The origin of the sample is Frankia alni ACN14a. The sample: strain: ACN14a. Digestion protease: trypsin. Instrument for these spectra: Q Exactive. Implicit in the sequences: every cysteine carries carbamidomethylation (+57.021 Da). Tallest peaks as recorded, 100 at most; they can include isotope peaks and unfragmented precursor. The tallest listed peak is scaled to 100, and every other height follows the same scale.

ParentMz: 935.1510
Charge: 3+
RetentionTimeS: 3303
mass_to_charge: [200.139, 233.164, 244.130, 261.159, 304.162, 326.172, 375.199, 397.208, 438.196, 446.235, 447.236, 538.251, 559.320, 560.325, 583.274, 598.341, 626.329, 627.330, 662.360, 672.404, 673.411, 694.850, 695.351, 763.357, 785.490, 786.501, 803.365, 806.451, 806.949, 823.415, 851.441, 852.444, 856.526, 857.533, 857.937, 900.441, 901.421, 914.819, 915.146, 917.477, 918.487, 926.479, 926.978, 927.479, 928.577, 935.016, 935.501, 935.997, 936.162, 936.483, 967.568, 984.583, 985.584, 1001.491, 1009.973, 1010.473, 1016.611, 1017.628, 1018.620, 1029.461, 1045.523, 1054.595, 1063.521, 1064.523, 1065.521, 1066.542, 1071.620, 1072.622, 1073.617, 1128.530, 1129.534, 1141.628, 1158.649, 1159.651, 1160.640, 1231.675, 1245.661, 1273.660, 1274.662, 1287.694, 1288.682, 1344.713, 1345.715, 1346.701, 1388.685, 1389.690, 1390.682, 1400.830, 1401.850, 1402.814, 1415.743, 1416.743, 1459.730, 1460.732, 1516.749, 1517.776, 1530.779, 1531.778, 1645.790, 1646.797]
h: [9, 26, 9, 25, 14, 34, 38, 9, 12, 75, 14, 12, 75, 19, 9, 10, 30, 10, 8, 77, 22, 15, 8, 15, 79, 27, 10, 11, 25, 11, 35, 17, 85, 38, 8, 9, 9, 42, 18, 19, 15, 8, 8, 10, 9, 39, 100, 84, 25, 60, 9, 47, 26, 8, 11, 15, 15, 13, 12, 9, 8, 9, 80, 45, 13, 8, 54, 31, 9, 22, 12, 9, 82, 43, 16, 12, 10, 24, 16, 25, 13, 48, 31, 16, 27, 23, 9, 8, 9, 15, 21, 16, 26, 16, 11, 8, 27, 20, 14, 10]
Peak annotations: 304.162 (y2 +ER); 375.199 (y3 +A); 446.235 (y4 +A); 559.320 (y5 +L); 672.404 (y6 +L); 785.490 (y7 +L); 856.526 (y8 +A); 984.583 (y9 +Q); 1071.620 (y10 +S); 1158.649 (y11 +S); 1287.694 (y12 +E); 1344.713 (y13 +G); 1415.743 (y14 +A); 1530.779 (y15 +D); 261.159 (b2 +FL); 626.329 (b5 +VEH); 851.441 (b8 +PGA); 1063.521 (b10 +PD); 1273.660 (b12 +PL); 1388.685 (b13 +D); 694.850 (b13++); 1459.730 (b14 +A); 1516.749 (b15 +G); 1645.790 (b16 +E); 1009.973 (b20++); 967.568 (y9-NH3); 1054.595 (y10-NH3); 1141.628 (y11-NH3); 1045.523 (b10-H2O); 901.421 (b18-H2O++); 233.164 (a2); 1245.661 (a12); 326.172 (int DPL); 397.208 (int PLDA); 438.196 (int PGAPD); 538.251 (int PDPLD); 583.274 (int PLDAGE); 447.236 (y4 M+1); 560.325 (y5 M+1); 627.330 (b5 M+1); 673.411 (y6 M+1); 695.351 (b13++ M+1); 786.501 (y7 M+1); 852.444 (b8 M+1); 857.533 (y8 M+1); 985.584 (y9 M+1); 1010.473 (b20++ M+1); 1064.523 (b10 M+1); 1065.521 (b10 M+2); 1072.622 (y10 M+1); 1073.617 (y10 M+2); 1159.651 (y11 M+1); 1274.662 (b12 M+1); 1345.715 (y13 M+1); 1389.690 (b13 M+1); 1390.682 (b13 M+2); 1416.743 (y14 M+1); 1460.732 (b14 M+1); 1531.778 (y15 M+1); 1646.797 (b16 M+1)
Proposed sequence: FLVEHPGAPDPLDAGESSQALLLAAER
Confidence: firm
Modified residues: none | Precursor error: +4.4 ppm | Backbone bonds with an ion: 18 of 26 | Taxon: Frankia alni